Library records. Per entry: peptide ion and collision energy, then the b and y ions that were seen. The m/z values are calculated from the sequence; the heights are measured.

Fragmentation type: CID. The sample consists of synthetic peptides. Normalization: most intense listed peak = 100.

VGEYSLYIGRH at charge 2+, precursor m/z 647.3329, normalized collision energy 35
[286.14 14] (b3)
[312.18 9] (y2)
[323.18 2] (y5^2+)
[369.20 81] (y3)
[379.72 5] (y6^2+)
[423.24 4] (y7^2+)
[449.20 13] (b4)
[482.28 92] (y4)
[504.77 44] (y8^2+)
[536.24 9] (b5)
[569.29 48] (y9^2+)
[569.80 16] (b10^2+)
[597.80 66] (y10^2+)
[758.43 66] (y6)
[812.38 25] (b7)
[845.46 97] (y7)
[925.47 17] (b8)
[982.49 4] (b9)
[1008.53 29] (y8)
[1137.57 23] (y9)
[1138.59 100] (b10)
[1194.59 3] (y10)

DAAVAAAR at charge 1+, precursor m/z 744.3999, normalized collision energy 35
[258.11 3] (b3)
[357.18 3] (b4)
[388.23 1] (y4)
[428.21 6] (b5)
[487.30 1] (y5)
[499.25 6] (b6)
[558.34 5] (y6)
[570.29 4] (b7)
[629.37 100] (y7)

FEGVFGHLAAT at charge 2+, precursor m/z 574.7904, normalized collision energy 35
[191.10 10] (y2)
[256.64 1] (y5^2+)
[262.14 2] (y3)
[277.12 46] (b2)
[334.14 12] (b3)
[358.69 14] (y7^2+)
[375.22 25] (y4)
[387.68 4] (b7^2+)
[408.22 1] (y8^2+)
[433.21 45] (b4)
[436.73 5] (y9^2+)
[444.22 6] (b8^2+)
[479.74 25] (b9^2+)
[501.26 77] (y10^2+)
[512.28 6] (y5)
[515.26 100] (b10^2+)
[569.30 5] (y6)
[580.28 1] (b5)
[637.30 4] (b6)
[716.37 85] (y7)
[774.36 24] (b7)
[815.44 6] (y8)
[872.46 90] (y9)
[887.44 19] (b8)
[958.48 73] (b9)
[1001.51 2] (y10)
[1029.52 34] (b10)

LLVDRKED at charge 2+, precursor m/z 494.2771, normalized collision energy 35
[227.18 27] (b2)
[263.09 2] (y2)
[274.15 5] (y4^2+)
[326.24 3] (b3)
[331.66 1] (y5^2+)
[363.24 1] (b6^2+)
[381.19 61] (y6^2+)
[391.18 3] (y3)
[427.76 45] (b7^2+)
[437.74 49] (y7^2+)
[441.27 12] (b4)
[547.28 29] (y4)
[597.37 4] (b5)
[662.31 32] (y5)
[725.47 18] (b6)
[761.38 100] (y6)
[874.46 7] (y7)

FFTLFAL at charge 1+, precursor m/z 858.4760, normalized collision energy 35
[295.14 2] (b2)
[350.21 2] (y3)
[396.19 4] (b3)
[463.29 6] (y4)
[509.28 11] (b4)
[564.34 7] (y5)
[656.34 39] (b5)
[727.38 100] (b6)